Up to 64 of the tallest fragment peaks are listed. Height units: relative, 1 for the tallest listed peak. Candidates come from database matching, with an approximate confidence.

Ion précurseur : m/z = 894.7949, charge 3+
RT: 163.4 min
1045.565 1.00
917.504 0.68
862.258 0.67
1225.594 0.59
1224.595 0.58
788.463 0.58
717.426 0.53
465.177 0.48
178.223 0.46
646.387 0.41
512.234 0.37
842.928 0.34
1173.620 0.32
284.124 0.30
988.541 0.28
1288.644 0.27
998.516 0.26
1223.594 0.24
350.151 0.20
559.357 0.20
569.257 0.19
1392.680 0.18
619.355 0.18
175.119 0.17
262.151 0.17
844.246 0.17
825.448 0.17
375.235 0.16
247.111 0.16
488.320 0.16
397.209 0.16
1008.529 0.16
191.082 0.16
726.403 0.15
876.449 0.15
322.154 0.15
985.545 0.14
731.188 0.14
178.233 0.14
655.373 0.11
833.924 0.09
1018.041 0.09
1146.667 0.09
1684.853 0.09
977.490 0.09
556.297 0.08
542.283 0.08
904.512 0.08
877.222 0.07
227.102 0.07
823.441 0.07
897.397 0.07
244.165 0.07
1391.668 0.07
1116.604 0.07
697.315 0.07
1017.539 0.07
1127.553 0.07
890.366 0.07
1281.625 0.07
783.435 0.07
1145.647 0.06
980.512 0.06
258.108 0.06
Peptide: LLEEAVAGSGAPGELDGAGAEAASALLSR (99%)
Mods: none
Elemental formula: C113H188N32O43
Error: +4.5 ppm
Explained intensity: 54%
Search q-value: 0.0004
Species: Mus musculus
Fragment annotation:
- 1045.565: y11
- 917.504: y9
- 788.463: y8
- 717.426: y7
- 646.387: y6
- 512.234: PGELD internal
- 842.928: y18^2+
- 1173.620: y13
- 284.124: PGE internal
- 988.541: y10
- 1288.644: y14
- 998.516: b11
- 559.357: y5
- 569.257: PGELDG internal
- 175.119: y1
- 262.151: y2
- 375.235: y3
- 488.320: y4
- 397.209: PGEL internal
- 726.403: b7
- 655.373: b6
- 833.924: y18-H2O^2+
- 1684.853: y18
- 556.297: b5
- 1116.604: y12
- 1281.625: b14
- 980.512: b11-H2O
- 258.108: GAE internal

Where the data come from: Organism(s): Mus musculus. Experimental condition: strain: TSGFP trophoblast stem cell line; material: trophoblast stem cells; genotype: Tbl1x-3xFlag overexpression; treatment: PD0325901; dose: 3 µM; extract: anti-FLAG co-immunoprecipitation of nuclear extract, on-bead digest; method: Orbitrap Fusion Lumos. The peptides come from proteins digested with trypsin. Which fragmentation method? HCD.